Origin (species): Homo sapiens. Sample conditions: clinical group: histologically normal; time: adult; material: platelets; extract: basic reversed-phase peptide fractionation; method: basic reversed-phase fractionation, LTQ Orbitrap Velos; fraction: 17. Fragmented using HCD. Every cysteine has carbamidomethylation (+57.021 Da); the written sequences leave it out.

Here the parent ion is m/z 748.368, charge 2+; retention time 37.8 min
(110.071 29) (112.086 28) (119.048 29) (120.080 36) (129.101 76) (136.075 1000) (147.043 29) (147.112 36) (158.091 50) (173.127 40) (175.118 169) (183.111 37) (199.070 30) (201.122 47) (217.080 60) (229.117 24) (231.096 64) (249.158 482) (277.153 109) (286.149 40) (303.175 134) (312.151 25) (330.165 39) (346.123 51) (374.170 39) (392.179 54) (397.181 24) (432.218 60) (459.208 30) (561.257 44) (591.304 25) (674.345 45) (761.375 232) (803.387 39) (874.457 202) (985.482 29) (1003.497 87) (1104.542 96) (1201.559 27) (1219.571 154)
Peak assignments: 175.118 is y1+ +R; 303.175 is y2+ +Q; 432.218 is y3+ +E; 561.257 is y4+ +E; 674.345 is y5+ +L; 761.375 is y6+ +S; 874.457 is y7+ +L; 1003.497 is y8+ +E; 1104.542 is y9+ +T; 1219.571 is y10+ +D; 277.153 is b2+ +YL; 392.179 is b3+ +D; 158.091 is y1-NH3+; 286.149 is y2-NH3+; 985.482 is y8-H2O+; 1201.559 is y10-H2O+; 374.170 is b3-H2O+; 249.158 is a2+; 173.127 is internal-LS-CO; 183.111 is internal-LS-H2O; 199.070 is internal-DT-H2O; 201.122 is internal-LS; 217.080 is internal-DT; 229.117 is internal-LD; 231.096 is internal-TE; 312.151 is internal-LDT-H2O; 330.165 is internal-LDT; 346.123 is internal-DTE; 459.208 is internal-LDTE; 112.086 is immonium R-NH3; 136.075 is immonium Y
Best match: YLDTELSLEEQR
Conf.: near certain
Elemental formula: C64H102N16O25
Theoretical neutral mass: 1494.7202 Da
Intensity explained: 92%
Bond coverage: 10 of 11
Source protein: FH1/FH2 domain-containing protein 1 (FHOD1, Q9Y613)
Residues: 81-92
Taxon: Homo sapiens
Measured neutral mass: 1494.721 Da
Residues the ladder does not order: Y1-L2